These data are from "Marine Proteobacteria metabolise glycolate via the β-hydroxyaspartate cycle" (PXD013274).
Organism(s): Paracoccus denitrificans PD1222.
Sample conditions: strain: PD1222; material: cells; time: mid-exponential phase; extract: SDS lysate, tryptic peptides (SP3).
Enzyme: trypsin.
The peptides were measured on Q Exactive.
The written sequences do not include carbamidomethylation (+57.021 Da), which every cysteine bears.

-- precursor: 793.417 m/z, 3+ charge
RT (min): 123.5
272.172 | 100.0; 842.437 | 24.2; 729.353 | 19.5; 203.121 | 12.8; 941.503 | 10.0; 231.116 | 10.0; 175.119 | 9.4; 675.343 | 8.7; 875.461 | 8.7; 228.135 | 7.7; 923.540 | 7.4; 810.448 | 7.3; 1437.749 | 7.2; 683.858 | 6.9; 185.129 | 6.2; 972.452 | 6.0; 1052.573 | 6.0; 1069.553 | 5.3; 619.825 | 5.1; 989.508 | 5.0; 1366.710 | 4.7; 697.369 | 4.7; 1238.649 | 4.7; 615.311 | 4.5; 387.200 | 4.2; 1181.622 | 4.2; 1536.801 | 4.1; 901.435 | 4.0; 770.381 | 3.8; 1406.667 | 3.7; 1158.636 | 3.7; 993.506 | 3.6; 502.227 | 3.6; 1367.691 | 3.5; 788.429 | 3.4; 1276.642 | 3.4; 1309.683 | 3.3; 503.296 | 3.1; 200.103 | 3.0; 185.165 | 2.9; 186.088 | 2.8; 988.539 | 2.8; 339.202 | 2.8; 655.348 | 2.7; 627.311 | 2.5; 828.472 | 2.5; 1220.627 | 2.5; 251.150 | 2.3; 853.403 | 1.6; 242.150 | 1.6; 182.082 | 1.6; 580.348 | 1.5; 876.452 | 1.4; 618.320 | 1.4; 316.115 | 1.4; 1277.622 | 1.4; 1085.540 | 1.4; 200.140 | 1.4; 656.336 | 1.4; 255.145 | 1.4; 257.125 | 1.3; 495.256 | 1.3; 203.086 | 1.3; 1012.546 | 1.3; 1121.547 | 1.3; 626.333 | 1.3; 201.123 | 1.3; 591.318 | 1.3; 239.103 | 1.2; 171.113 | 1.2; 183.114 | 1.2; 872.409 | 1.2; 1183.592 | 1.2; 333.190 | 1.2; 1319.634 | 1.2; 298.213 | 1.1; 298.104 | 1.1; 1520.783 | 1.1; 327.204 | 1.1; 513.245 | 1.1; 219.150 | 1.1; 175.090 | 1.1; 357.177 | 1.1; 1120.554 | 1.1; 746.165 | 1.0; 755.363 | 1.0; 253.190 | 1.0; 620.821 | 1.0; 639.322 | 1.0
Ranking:
1) ALLFDHILEEGAGAVINIDDPR	0.99
Formula: C106H168N28O34 | Calculated monoisotopic mass: 2377.2278 Da | Explained intensity: 66% | Bonds covered: 18 of 21 | Protein match: UDP-N-acetylmuramoyl-L-alanyl-D-glutamate--2,6-diaminopimelate ligase (murE, A1AZK4) | Residues: 219-240 | Residues whose order the peaks leave open: A1-L2, F4-H6
Ions assigned: y1 +R 175.119 | y2 +P 272.172 | y3 +D 387.200 | y4 +D 502.227 | y5 +I 615.311 | y6 +N 729.353 | y7 +I 842.437 | y8 +V 941.503 | y9 +A 1012.546 | b2 +AL 185.129 | b3 +L 298.213 | b6 +FDH 697.369 | b7 +I 810.448 | b8 +L 923.540 | b9 +E 1052.573 | b10 +E 1181.622 | b10^2 591.318 | b11 +G 1238.649 | b11^2 619.825 | b12 +A 1309.683 | b12^2 655.348 | b13 +G 1366.710 | b13^2 683.858 | b14 +A 1437.749 | b15 +V 1536.801 | y2-17 255.145 | b11-18 1220.627 | AV internal 171.113 | GAG internal 186.088 | AGA internal 200.103 | IN-28 internal 200.140 | IN internal 228.135 | GAGA internal 257.125 | EEG-18 internal 298.104 | EEG internal 316.115 | VIN internal 327.204 | LFDH internal 513.245
Probably co-isolated: HLPVVDEAGAMVGLISIGDAVSAR [z=3] - b2 251.150 | y3 333.190 | y5 503.296 | y6 618.320 | y7 675.343 | y8 788.429 | y9 875.461 | y10 988.539 | b10 989.508 | b11 1120.554 | b13 1276.642